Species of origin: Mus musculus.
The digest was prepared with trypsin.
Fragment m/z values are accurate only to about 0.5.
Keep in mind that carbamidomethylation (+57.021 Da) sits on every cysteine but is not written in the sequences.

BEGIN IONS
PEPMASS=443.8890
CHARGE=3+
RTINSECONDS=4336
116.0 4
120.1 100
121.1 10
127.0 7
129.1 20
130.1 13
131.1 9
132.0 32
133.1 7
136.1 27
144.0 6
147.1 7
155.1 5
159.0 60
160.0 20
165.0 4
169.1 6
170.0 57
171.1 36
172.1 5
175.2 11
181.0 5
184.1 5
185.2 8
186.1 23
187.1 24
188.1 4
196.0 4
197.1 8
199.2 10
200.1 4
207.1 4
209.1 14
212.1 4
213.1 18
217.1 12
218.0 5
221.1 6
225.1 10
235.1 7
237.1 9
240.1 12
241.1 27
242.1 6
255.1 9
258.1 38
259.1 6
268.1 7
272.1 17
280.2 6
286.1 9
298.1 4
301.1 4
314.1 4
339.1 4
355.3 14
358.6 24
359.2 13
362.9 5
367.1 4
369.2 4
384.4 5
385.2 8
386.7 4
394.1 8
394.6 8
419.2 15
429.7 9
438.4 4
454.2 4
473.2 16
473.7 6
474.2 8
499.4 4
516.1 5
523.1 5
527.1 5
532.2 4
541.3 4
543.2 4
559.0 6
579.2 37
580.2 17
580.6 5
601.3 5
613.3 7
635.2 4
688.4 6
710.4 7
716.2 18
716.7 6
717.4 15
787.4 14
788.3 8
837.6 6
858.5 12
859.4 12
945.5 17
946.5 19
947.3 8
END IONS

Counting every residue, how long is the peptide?
Residue count: 11.

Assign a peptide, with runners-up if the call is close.
WVVSAAHCFPR 99%

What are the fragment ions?
120.1  imm. F
159.0  imm. W
175.2  y1
258.1  a2
268.1  b2-H2O
272.1  y2 or b5(2+)
286.1  b2
358.6  y5(2+)
385.2  b3
419.2  y3
429.7  y7(2+)
473.2  y8(2+)
579.2  y4
580.2  y4 13C
716.2  y5
787.4  y6
788.3  y6 13C
858.5  y7
945.5  y8

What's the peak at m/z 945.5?
m/z 945.5 is y8: the last 8 residues (SAAHCFPR), charge 1+.

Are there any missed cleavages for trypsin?
No.

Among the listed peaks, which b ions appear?
b2 and b3.